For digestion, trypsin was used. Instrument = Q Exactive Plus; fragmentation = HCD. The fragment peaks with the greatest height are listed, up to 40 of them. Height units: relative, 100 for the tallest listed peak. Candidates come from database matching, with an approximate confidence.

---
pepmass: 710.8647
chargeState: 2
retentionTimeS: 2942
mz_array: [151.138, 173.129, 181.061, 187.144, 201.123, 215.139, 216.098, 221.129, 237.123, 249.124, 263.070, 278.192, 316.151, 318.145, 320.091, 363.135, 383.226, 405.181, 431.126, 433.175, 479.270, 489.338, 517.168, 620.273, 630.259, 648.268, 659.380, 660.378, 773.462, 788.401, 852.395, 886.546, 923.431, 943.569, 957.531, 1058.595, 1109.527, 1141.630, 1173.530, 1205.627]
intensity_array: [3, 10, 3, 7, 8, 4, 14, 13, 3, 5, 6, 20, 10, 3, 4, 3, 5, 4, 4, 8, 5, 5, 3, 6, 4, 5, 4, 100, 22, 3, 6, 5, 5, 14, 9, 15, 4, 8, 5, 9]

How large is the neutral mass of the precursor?
1419.715 Da, found by subtracting 1.00728 from the m/z and multiplying the difference by 2.

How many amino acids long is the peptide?
The peptide is 13 residues long.

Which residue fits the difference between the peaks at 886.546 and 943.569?
Taking the difference yields 57.023, in agreement with glycine (G), residue mass 57.021.

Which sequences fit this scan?
SQM[Oxidation]DGLIPGVEPR[Label:13C(6)] (prob. 99%)

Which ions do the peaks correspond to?
216.098  b2
263.070  int M[Oxidation]D
278.192  y2
320.091  int M[Oxidation]DG
363.135  b3
433.175  int M[Oxidation]DGL
517.168  b5-H2O
620.273  a6
630.259  b6-H2O
648.268  b6
660.378  y6
773.462  y7
886.546  y8
943.569  y9
1058.595  y10
1141.630  y11-CH4SO
1205.627  y11

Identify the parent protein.
Nucleolar protein 58 (NOP58, Q9Y2X3), residues 121 to 133.

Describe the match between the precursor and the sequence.
The theoretical m/z is 710.8634, which gives an error of +1.8 ppm.

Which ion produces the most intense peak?
The annotation at m/z 660.378 is y6, which stands for the last 6 residues (PGVEPR), charge 1+.

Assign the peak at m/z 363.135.
m/z 363.135 is identified as b3, representing the first 3 residues (SQM), charge 1+.